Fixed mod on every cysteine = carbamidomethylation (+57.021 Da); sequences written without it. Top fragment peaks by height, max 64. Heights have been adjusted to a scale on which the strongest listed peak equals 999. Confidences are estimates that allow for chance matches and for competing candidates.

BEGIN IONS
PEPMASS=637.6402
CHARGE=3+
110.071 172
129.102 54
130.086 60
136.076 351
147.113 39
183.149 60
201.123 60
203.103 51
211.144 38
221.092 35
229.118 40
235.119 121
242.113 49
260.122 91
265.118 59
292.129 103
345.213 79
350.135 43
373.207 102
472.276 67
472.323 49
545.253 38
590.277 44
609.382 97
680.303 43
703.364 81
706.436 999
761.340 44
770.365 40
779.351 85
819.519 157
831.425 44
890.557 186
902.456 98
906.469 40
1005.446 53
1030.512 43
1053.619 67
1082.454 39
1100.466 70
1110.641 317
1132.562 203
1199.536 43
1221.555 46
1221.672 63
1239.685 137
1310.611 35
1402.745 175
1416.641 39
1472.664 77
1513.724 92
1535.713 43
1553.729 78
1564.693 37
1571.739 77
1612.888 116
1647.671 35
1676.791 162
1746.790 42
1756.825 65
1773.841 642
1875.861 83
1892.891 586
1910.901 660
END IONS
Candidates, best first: not identified

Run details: The specimen is from Homo sapiens. The sample: strain: Jurkat T cells with Raji B cells; material: cell lysate; extract: Strep-Tactin affinity purification of PD-1 complexes. Protease used: trypsin. The peptides were measured on Orbitrap Fusion Lumos. Fragment m/z values are singly charged equivalents where a charge could be assigned, and as recorded otherwise.